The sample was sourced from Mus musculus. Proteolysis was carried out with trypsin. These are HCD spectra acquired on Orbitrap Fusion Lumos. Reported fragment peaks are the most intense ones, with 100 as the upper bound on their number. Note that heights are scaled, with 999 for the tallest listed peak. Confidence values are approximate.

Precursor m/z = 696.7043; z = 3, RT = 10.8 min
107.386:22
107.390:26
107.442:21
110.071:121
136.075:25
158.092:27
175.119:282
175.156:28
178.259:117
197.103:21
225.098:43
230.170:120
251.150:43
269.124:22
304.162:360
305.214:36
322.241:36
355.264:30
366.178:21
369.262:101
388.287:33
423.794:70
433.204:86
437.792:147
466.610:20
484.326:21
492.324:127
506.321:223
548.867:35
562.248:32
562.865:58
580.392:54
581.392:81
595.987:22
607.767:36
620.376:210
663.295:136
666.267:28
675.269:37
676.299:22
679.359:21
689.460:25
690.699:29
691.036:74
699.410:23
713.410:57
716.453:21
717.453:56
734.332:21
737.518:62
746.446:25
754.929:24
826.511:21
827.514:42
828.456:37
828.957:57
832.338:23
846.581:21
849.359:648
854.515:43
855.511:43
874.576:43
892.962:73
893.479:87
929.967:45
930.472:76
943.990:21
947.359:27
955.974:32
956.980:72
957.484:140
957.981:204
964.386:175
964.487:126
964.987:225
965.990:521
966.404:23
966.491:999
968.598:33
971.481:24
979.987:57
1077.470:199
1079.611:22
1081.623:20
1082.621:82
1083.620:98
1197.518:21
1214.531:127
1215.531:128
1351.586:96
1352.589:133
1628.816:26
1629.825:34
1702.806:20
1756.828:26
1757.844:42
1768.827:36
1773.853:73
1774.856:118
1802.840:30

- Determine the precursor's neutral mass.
  By the relation M = (m/z − 1.00728) × 3, M is 2087.091 Da.

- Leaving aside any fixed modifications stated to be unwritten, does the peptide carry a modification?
  Affirmative: a TMTpro tag on the N-terminus and a TMTpro tag on K1.

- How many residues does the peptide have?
  12 amino acid residues.

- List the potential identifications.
  [TMTpro]-K[TMTpro]HHLDGETEEER
Estimated confidence: 99%

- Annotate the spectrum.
  175.119: y1
304.162: y2
433.204: y3
562.248: y4
663.295: y5
849.359: y7
964.386: y8
1077.470: y9
1214.531: y10
607.767: y10++
1351.586: y11
676.299: y11++
737.518: b1
369.262: b1++
874.576: b2
437.792: b2++
506.321: b3++
562.865: b4++
620.376: b5++
713.410: b7++
828.456: b9++
158.092: y1-NH3
832.338: y7-NH3
947.359: y8-NH3
754.929: b8-H2O++
846.581: a2
690.699: parent-H2O+++
691.036: parent-NH3+++
251.150: internal HL
366.178: internal HLD
110.071: immonium H
305.214: intact tag
828.957: b9++ iso1
1215.531: y10 iso1
1352.589: y11 iso1

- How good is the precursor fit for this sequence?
  m/z (calc) = 696.7037; error = +0.9 ppm.

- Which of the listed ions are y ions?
  y1, y2, y3, y4, y5, y7, y8, y9, y10 and y11.

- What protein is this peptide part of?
  Glutathione S-transferase Mu 1 (Gstm1, P10649), residues 83 to 94.

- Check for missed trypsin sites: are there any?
  1, after K1.